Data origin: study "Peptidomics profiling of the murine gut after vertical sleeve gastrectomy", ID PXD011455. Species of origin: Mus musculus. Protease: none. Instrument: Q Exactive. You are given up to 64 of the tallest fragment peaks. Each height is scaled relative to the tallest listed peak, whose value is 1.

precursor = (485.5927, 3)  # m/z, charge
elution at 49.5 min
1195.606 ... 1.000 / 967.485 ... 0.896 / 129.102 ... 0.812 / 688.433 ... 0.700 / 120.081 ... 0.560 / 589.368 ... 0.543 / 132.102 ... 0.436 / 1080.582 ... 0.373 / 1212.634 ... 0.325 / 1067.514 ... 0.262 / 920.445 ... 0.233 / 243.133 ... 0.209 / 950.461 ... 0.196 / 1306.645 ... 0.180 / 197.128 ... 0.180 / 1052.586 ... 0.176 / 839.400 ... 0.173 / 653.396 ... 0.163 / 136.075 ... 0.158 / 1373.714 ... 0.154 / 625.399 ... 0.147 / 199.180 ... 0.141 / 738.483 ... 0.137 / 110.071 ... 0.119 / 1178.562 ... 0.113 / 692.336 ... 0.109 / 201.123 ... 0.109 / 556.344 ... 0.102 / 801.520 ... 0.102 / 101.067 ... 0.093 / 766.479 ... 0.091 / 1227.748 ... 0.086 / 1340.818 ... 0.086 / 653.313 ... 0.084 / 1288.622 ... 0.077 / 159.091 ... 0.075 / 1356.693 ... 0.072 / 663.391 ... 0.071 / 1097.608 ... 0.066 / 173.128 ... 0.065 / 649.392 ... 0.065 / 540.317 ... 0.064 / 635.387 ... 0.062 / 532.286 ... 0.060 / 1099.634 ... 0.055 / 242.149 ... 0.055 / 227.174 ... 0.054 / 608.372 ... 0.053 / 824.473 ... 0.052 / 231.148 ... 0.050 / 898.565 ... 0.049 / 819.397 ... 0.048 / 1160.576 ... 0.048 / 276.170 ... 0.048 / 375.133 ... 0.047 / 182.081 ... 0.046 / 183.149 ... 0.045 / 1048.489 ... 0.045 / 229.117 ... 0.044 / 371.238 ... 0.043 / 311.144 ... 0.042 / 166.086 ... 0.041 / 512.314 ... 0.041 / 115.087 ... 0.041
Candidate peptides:
- KFTYRGVDLDQL: 0.90
Chemical formula: C66H103N17O20
Monoisotopic mass: 1453.7565 Da
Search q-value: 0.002
Protein: Small ribosomal subunit protein uS19 (Rps15, P62843)
Residues: 14-25
Taxon: Mus musculus
Neutral mass: 1453.756 Da
Stretches of unproven order: K1-F2, T3-D8
Interpreted peaks: y1 (132.102), b2 (276.170), b8 (967.485), b9 (1080.582), b10 (1195.606), y2-H2O (242.149), y2-NH3 (243.133), b8-NH3 (950.461), b9-NH3++ (532.286), b11-NH3 (1306.645), a9 (1052.586), immonium F (120.081), immonium Y (136.075)